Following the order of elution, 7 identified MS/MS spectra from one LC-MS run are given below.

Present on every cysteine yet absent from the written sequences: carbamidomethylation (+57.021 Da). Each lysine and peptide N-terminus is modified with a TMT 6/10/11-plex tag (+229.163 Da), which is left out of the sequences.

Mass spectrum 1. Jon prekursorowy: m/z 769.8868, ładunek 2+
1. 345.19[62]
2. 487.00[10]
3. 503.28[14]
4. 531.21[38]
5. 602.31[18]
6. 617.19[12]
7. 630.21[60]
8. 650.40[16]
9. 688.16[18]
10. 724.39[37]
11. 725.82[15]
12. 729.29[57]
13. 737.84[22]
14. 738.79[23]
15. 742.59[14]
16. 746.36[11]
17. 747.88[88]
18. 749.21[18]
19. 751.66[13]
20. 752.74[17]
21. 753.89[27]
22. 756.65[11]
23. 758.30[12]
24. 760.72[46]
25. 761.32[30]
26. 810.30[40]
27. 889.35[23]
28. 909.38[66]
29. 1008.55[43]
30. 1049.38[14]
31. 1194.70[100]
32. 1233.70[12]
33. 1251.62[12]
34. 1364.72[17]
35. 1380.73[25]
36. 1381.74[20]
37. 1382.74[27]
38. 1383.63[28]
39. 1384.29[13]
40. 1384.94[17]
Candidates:
1. DWVVCCTTLR (confidence 99%)
Mass error: +0.4 ppm
Share of listed intensity explained: 55%
Source protein: non-specific serine/threonine protein kinase (PAPYR_9255, A0ABQ8U8W4)
Position in protein: 867-876
Species: Paratrimastix pyriformis
Neutral mass: 1537.759 Da
Annotation:
1. 345.19[62] (b1)
2. 487.00[10] (unknown)
3. 503.28[14] (a2)
4. 531.21[38] (b2)
5. 602.31[18] (a3)
6. 617.19[12] (unknown)
7. 630.21[60] (b3)
8. 650.40[16] (y5)
9. 688.16[18] (unknown)
10. 724.39[37] (unknown)
11. 725.82[15] (unknown)
12. 729.29[57] (b4)
13. 737.84[22] (unknown)
14. 738.79[23] (unknown)
15. 742.59[14] (unknown)
16. 746.36[11] (unknown)
17. 747.88[88] (unknown)
18. 749.21[18] (unknown)
19. 751.66[13] (unknown)
20. 752.74[17] (unknown)
21. 753.89[27] (unknown)
22. 756.65[11] (unknown)
23. 758.30[12] (unknown)
24. 760.72[46] (precursor-H2O(2+))
25. 761.32[30] (unknown)
26. 810.30[40] (y6)
27. 889.35[23] (b5)
28. 909.38[66] (y7)
29. 1008.55[43] (y8)
30. 1049.38[14] (b6)
31. 1194.70[100] (y9)
32. 1233.70[12] (unknown)
33. 1251.62[12] (b8)
34. 1364.72[17] (b9)
35. 1380.73[25] (unknown)
36. 1381.74[20] (unknown)
37. 1382.74[27] (unknown)
38. 1383.63[28] (unknown)
39. 1384.29[13] (unknown)
40. 1384.94[17] (unknown)

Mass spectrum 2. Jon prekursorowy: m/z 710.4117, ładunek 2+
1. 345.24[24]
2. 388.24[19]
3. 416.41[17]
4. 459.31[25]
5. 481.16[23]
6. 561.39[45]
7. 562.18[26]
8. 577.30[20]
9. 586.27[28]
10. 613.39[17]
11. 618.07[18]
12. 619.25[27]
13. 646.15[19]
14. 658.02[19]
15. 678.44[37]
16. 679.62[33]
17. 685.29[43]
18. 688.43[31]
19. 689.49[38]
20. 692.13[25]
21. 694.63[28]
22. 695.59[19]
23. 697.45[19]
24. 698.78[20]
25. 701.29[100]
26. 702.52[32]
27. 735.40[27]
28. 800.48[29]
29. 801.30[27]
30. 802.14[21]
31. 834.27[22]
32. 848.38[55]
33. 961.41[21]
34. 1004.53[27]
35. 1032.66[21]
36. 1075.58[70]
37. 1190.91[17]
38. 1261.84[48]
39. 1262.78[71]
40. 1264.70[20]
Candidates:
1. DAGLVYIAGGVR (confidence 99%)
Mass error: +0.3 ppm
Share of listed intensity explained: 37%
Source protein: Tyrosine-protein kinase ephrin type A/B receptor-like domain-containing protein (PAPYR_10090, A0ABQ8U6M8)
Position in protein: 499-510
Species: Paratrimastix pyriformis
Neutral mass: 1418.809 Da
Annotation:
1. 345.24[24] (b1)
2. 388.24[19] (y4 or a2)
3. 416.41[17] (unknown)
4. 459.31[25] (y5)
5. 481.16[23] (unknown)
6. 561.39[45] (unknown)
7. 562.18[26] (unknown)
8. 577.30[20] (unknown)
9. 586.27[28] (b4)
10. 613.39[17] (unknown)
11. 618.07[18] (unknown)
12. 619.25[27] (unknown)
13. 646.15[19] (unknown)
14. 658.02[19] (unknown)
15. 678.44[37] (unknown)
16. 679.62[33] (unknown)
17. 685.29[43] (b5)
18. 688.43[31] (unknown)
19. 689.49[38] (unknown)
20. 692.13[25] (unknown)
21. 694.63[28] (unknown)
22. 695.59[19] (unknown)
23. 697.45[19] (unknown)
24. 698.78[20] (unknown)
25. 701.29[100] (precursor-H2O(2+))
26. 702.52[32] (unknown)
27. 735.40[27] (y7)
28. 800.48[29] (unknown)
29. 801.30[27] (unknown)
30. 802.14[21] (unknown)
31. 834.27[22] (unknown)
32. 848.38[55] (b6)
33. 961.41[21] (b7)
34. 1004.53[27] (y10)
35. 1032.66[21] (b8)
36. 1075.58[70] (y11)
37. 1190.91[17] (unknown)
38. 1261.84[48] (unknown)
39. 1262.78[71] (unknown)
40. 1264.70[20] (unknown)

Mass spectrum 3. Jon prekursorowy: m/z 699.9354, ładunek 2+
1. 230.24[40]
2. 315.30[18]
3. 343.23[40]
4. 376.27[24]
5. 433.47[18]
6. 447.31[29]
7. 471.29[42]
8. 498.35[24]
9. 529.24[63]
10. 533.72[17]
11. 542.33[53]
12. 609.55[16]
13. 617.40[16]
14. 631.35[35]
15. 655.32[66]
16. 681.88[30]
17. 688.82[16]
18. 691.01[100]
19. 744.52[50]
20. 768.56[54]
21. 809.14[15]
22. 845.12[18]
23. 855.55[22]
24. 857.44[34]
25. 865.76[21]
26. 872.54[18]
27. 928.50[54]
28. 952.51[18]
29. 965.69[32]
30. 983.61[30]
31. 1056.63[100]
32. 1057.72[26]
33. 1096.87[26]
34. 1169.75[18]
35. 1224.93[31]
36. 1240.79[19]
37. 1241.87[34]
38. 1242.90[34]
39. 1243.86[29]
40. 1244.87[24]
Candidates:
1. LQAILSQLQR (confidence 99%)
Mass error: +0.4 ppm
Share of listed intensity explained: 58%
Source protein: Viral life cyclerelated protein (PAPYR_4930, A0ABQ8UIS8)
Position in protein: 874-883
Species: Paratrimastix pyriformis
Neutral mass: 1397.856 Da
Annotation:
1. 230.24[40] (unknown)
2. 315.30[18] (a1)
3. 343.23[40] (b1)
4. 376.27[24] (unknown)
5. 433.47[18] (unknown)
6. 447.31[29] (unknown)
7. 471.29[42] (b2)
8. 498.35[24] (unknown)
9. 529.24[63] (y9(2+))
10. 533.72[17] (unknown)
11. 542.33[53] (b3)
12. 609.55[16] (unknown)
13. 617.40[16] (unknown)
14. 631.35[35] (y5)
15. 655.32[66] (b4)
16. 681.88[30] (unknown)
17. 688.82[16] (unknown)
18. 691.01[100] (precursor-H2O(2+))
19. 744.52[50] (y6)
20. 768.56[54] (b5)
21. 809.14[15] (unknown)
22. 845.12[18] (unknown)
23. 855.55[22] (b6)
24. 857.44[34] (y7)
25. 865.76[21] (unknown)
26. 872.54[18] (unknown)
27. 928.50[54] (y8)
28. 952.51[18] (unknown)
29. 965.69[32] (unknown)
30. 983.61[30] (b7)
31. 1056.63[100] (y9)
32. 1057.72[26] (y9+i)
33. 1096.87[26] (unknown)
34. 1169.75[18] (unknown)
35. 1224.93[31] (unknown)
36. 1240.79[19] (unknown)
37. 1241.87[34] (unknown)
38. 1242.90[34] (unknown)
39. 1243.86[29] (unknown)
40. 1244.87[24] (unknown)

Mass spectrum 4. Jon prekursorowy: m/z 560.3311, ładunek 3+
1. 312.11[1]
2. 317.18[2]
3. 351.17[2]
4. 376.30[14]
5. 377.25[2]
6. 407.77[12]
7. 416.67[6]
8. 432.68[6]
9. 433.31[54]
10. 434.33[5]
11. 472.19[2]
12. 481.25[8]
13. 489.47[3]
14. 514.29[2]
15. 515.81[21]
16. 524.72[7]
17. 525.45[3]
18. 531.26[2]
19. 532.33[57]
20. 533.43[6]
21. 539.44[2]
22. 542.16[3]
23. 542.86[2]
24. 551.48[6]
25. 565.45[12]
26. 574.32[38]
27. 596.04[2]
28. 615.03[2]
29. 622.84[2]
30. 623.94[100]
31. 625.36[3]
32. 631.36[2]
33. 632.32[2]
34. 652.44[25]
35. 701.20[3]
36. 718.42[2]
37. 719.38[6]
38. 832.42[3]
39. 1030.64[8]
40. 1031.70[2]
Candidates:
1. SPFASLESVVGK (confidence 99%)
Mass error: +0.4 ppm
Share of listed intensity explained: 82%
Source protein: Uncharacterized protein (PAPYR_1802, A0ABQ8US66)
Position in protein: 1203-1214
Species: Paratrimastix pyriformis
Neutral mass: 1677.971 Da
Annotation:
1. 312.11[1] (unknown)
2. 317.18[2] (b1)
3. 351.17[2] (unknown)
4. 376.30[14] (y1)
5. 377.25[2] (y1+i)
6. 407.77[12] (b6-H2O(2+))
7. 416.67[6] (b6(2+))
8. 432.68[6] (unknown)
9. 433.31[54] (y2)
10. 434.33[5] (y2+i)
11. 472.19[2] (unknown)
12. 481.25[8] (b7(2+) or y7(2+))
13. 489.47[3] (unknown)
14. 514.29[2] (unknown)
15. 515.81[21] (unknown)
16. 524.72[7] (unknown)
17. 525.45[3] (unknown)
18. 531.26[2] (unknown)
19. 532.33[57] (y3)
20. 533.43[6] (y3+i)
21. 539.44[2] (unknown)
22. 542.16[3] (unknown)
23. 542.86[2] (unknown)
24. 551.48[6] (unknown)
25. 565.45[12] (b9-H2O(2+))
26. 574.32[38] (b9(2+))
27. 596.04[2] (unknown)
28. 615.03[2] (unknown)
29. 622.84[2] (unknown)
30. 623.94[100] (b10(2+))
31. 625.36[3] (unknown)
32. 631.36[2] (unknown)
33. 632.32[2] (b4)
34. 652.44[25] (b11(2+))
35. 701.20[3] (unknown)
36. 718.42[2] (y5)
37. 719.38[6] (b5)
38. 832.42[3] (b6)
39. 1030.64[8] (y8-NH3 or b8-H2O)
40. 1031.70[2] (unknown)

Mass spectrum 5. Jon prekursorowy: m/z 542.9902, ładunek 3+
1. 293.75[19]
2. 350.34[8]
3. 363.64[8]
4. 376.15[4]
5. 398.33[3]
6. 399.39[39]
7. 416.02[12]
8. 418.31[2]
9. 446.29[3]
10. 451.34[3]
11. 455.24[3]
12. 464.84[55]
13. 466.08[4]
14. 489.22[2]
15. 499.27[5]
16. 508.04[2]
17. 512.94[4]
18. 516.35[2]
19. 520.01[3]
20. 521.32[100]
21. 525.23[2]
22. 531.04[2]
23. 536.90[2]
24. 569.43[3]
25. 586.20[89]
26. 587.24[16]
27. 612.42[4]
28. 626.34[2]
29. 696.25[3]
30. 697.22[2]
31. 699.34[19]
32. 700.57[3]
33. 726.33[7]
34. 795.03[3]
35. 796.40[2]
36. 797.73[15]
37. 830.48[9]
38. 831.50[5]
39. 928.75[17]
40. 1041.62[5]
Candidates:
1. VAVLNAMLPLNSR (confidence 99%)
Mass error: -0.1 ppm
Share of listed intensity explained: 90%
Source protein: RNA helicase (PAPYR_24, A0ABQ8UVD2)
Position in protein: 448-460
Species: Paratrimastix pyriformis
Neutral mass: 1625.949 Da
Annotation:
1. 293.75[19] (y5(2+))
2. 350.34[8] (y6(2+))
3. 363.64[8] (b5(2+))
4. 376.15[4] (y3)
5. 398.33[3] (unknown)
6. 399.39[39] (b6(2+))
7. 416.02[12] (y7(2+))
8. 418.31[2] (unknown)
9. 446.29[3] (unknown)
10. 451.34[3] (y8(2+))
11. 455.24[3] (unknown)
12. 464.84[55] (b7(2+))
13. 466.08[4] (unknown)
14. 489.22[2] (y4)
15. 499.27[5] (b3)
16. 508.04[2] (unknown)
17. 512.94[4] (unknown)
18. 516.35[2] (unknown)
19. 520.01[3] (unknown)
20. 521.32[100] (b8(2+))
21. 525.23[2] (unknown)
22. 531.04[2] (unknown)
23. 536.90[2] (unknown)
24. 569.43[3] (unknown)
25. 586.20[89] (y5)
26. 587.24[16] (y5+i)
27. 612.42[4] (b4)
28. 626.34[2] (b10(2+))
29. 696.25[3] (unknown)
30. 697.22[2] (unknown)
31. 699.34[19] (y6)
32. 700.57[3] (unknown)
33. 726.33[7] (b5)
34. 795.03[3] (unknown)
35. 796.40[2] (unknown)
36. 797.73[15] (b6)
37. 830.48[9] (y7)
38. 831.50[5] (y7+i)
39. 928.75[17] (b7)
40. 1041.62[5] (b8)

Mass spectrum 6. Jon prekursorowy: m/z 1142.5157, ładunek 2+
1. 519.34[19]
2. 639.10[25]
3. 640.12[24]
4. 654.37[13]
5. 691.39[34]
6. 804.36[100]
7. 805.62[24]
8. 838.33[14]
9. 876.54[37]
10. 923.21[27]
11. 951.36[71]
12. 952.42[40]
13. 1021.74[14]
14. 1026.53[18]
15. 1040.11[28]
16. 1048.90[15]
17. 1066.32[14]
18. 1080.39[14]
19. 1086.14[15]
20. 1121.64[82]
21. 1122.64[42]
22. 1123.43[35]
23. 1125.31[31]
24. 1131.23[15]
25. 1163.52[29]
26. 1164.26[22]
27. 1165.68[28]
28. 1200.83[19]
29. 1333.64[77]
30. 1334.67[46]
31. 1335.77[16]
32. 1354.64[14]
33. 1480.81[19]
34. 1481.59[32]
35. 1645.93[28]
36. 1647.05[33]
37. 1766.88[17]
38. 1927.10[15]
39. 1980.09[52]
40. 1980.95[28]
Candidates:
1. ECATLFPDYFGDFADMR (confidence 90%)
Mass error: -0.5 ppm
Share of listed intensity explained: 52%
Source protein: AAA ATPase midasin (PAPYR_4090, A0ABQ8UKG5)
Position in protein: 4634-4650
Species: Paratrimastix pyriformis
Neutral mass: 2283.017 Da
Annotation:
1. 519.34[19] (b2)
2. 639.10[25] (y5)
3. 640.12[24] (unknown)
4. 654.37[13] (unknown)
5. 691.39[34] (b4)
6. 804.36[100] (b5)
7. 805.62[24] (unknown)
8. 838.33[14] (unknown)
9. 876.54[37] (unknown)
10. 923.21[27] (unknown)
11. 951.36[71] (b6)
12. 952.42[40] (b6+i)
13. 1021.74[14] (unknown)
14. 1026.53[18] (unknown)
15. 1040.11[28] (unknown)
16. 1048.90[15] (unknown)
17. 1066.32[14] (unknown)
18. 1080.39[14] (unknown)
19. 1086.14[15] (unknown)
20. 1121.64[82] (y9)
21. 1122.64[42] (y9+i)
22. 1123.43[35] (unknown)
23. 1125.31[31] (unknown)
24. 1131.23[15] (unknown)
25. 1163.52[29] (b8)
26. 1164.26[22] (unknown)
27. 1165.68[28] (unknown)
28. 1200.83[19] (unknown)
29. 1333.64[77] (y11)
30. 1334.67[46] (y11+i)
31. 1335.77[16] (unknown)
32. 1354.64[14] (unknown)
33. 1480.81[19] (y12)
34. 1481.59[32] (unknown)
35. 1645.93[28] (b12)
36. 1647.05[33] (b12+i)
37. 1766.88[17] (unknown)
38. 1927.10[15] (unknown)
39. 1980.09[52] (unknown)
40. 1980.95[28] (unknown)

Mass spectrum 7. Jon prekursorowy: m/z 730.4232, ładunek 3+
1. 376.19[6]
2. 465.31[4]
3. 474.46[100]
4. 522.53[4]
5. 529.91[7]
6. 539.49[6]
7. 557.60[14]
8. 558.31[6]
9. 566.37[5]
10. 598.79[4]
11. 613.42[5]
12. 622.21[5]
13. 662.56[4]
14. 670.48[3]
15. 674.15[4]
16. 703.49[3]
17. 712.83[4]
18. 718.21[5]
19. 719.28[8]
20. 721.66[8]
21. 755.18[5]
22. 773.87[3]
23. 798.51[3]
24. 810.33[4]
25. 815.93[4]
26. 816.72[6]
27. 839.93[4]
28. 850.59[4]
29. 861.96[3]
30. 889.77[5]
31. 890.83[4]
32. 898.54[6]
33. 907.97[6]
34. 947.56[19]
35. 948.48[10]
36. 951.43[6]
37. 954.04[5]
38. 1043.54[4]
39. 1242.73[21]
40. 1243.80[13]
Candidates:
1. WLTWLNAQPPTLYK (confidence 90%)
Mass error: +1.2 ppm
Share of listed intensity explained: 62%
Source protein: Exportin 5 (PAPYR_5559, A0ABQ8UH65)
Position in protein: 1069-1082
Species: Paratrimastix pyriformis
Neutral mass: 2188.248 Da
Annotation:
1. 376.19[6] (y1)
2. 465.31[4] (unknown)
3. 474.46[100] (y6(2+))
4. 522.53[4] (unknown)
5. 529.91[7] (unknown)
6. 539.49[6] (y2)
7. 557.60[14] (b7(2+))
8. 558.31[6] (unknown)
9. 566.37[5] (unknown)
10. 598.79[4] (unknown)
11. 613.42[5] (unknown)
12. 622.21[5] (unknown)
13. 662.56[4] (unknown)
14. 670.48[3] (b9(2+))
15. 674.15[4] (unknown)
16. 703.49[3] (unknown)
17. 712.83[4] (unknown)
18. 718.21[5] (unknown)
19. 719.28[8] (unknown)
20. 721.66[8] (unknown)
21. 755.18[5] (unknown)
22. 773.87[3] (unknown)
23. 798.51[3] (b4-H2O)
24. 810.33[4] (unknown)
25. 815.93[4] (unknown)
26. 816.72[6] (unknown)
27. 839.93[4] (unknown)
28. 850.59[4] (y5)
29. 861.96[3] (unknown)
30. 889.77[5] (unknown)
31. 890.83[4] (unknown)
32. 898.54[6] (b13-H2O(2+))
33. 907.97[6] (unknown)
34. 947.56[19] (y6)
35. 948.48[10] (y6+i)
36. 951.43[6] (unknown)
37. 954.04[5] (unknown)
38. 1043.54[4] (b6)
39. 1242.73[21] (b8)
40. 1243.80[13] (b8+i)

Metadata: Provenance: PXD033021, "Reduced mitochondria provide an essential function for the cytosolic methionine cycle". The sample was taken from Paratrimastix pyriformis. Recorded for this sample: material: cells; tmt channels: differential centrifugation subcellular fractions (LOPIT). Digest: trypsin. Spectra from Orbitrap Fusion, fragmentation method CID. Fragment tolerance: 0.5 m/z.